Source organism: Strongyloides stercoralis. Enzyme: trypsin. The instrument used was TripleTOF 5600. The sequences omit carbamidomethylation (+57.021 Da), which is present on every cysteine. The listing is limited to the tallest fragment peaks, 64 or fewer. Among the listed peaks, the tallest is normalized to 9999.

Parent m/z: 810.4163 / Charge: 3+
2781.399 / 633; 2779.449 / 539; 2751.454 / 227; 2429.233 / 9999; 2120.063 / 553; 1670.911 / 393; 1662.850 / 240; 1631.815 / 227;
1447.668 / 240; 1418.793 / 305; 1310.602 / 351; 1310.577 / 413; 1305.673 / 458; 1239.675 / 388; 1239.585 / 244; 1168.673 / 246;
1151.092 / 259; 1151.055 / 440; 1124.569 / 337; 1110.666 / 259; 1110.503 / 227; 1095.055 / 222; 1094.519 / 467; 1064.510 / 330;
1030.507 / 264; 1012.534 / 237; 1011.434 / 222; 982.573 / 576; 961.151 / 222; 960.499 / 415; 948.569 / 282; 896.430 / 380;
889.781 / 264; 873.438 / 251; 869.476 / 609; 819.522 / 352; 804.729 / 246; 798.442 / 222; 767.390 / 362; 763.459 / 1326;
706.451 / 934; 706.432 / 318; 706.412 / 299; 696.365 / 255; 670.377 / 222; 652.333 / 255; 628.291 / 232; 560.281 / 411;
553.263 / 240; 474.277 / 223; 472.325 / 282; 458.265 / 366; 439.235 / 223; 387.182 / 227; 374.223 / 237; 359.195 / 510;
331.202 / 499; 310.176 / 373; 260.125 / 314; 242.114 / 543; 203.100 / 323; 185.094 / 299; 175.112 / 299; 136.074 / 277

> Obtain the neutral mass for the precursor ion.
Multiplying (m/z − 1.00728) by 3 gives a neutral mass of 2428.227 Da.

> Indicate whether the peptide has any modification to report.
None.

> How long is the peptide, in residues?
The peptide has 21 residues.

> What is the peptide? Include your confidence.
KLEGELQAIHADLDETLNEYK
Probability correct: 99%

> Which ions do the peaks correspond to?
2429.233 = precursor; 869.476 = b8; 982.573 = b9; 2120.063 = b19; 1094.519 = y19(2+); 1305.673 = b12; 1151.055 = y20(2+); 896.430 = y7; 310.176 = y2; 767.390 = y6; 1310.602 = y11; 1124.569 = y9; 136.074 = imm(Y); 873.438 = b16-18(2+); 804.729 = precursor-17(3+); 1239.585 = y10; 553.263 = y4; 1447.668 = y12; 1662.850 = b15; 1631.815 = y14; 670.377 = b6; 798.442 = b7

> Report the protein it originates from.
Myosin-3 (A0AAF5I395), residues 1751 to 1771; the same sequence is also encoded elsewhere (other genes: 1).

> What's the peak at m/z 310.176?
What appears at m/z 310.176 is y2, namely the last 2 residues (YK), charge 1+.